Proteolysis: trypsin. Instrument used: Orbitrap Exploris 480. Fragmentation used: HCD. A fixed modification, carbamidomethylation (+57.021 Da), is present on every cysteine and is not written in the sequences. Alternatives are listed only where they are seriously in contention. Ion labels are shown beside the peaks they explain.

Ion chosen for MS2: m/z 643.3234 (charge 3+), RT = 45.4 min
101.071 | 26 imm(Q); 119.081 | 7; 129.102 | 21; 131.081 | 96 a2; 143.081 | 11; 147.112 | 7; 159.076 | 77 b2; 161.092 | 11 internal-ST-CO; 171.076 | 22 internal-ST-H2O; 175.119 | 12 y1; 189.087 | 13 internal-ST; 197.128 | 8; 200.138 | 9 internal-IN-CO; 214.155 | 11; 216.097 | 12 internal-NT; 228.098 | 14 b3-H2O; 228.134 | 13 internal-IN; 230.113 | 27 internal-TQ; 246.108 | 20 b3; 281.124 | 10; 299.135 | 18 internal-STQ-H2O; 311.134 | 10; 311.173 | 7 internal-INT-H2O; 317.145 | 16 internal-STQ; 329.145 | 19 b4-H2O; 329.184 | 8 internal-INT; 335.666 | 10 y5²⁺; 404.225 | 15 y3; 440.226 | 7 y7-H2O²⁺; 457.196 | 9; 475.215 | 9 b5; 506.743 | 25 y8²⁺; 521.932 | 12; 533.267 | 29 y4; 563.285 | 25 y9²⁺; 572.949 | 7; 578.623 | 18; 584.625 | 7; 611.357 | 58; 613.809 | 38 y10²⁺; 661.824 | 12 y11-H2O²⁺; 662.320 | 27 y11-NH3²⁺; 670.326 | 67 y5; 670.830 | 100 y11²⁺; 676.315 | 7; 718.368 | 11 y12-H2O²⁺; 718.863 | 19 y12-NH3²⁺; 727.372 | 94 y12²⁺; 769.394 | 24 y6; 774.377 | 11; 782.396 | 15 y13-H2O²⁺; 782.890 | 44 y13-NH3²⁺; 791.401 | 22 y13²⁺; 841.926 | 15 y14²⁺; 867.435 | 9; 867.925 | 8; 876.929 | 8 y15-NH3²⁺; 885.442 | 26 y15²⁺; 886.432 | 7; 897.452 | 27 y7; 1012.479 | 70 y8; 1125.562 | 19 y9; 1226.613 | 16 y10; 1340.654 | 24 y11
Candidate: SASTQINTIDQVHEQTR [0.99]
Modified residues: none | Precursor mass error: +4.6 ppm | Share of listed intensity explained: 84% | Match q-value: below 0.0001 | Order not fixed by the main ion series: S1-A2, Q15-T16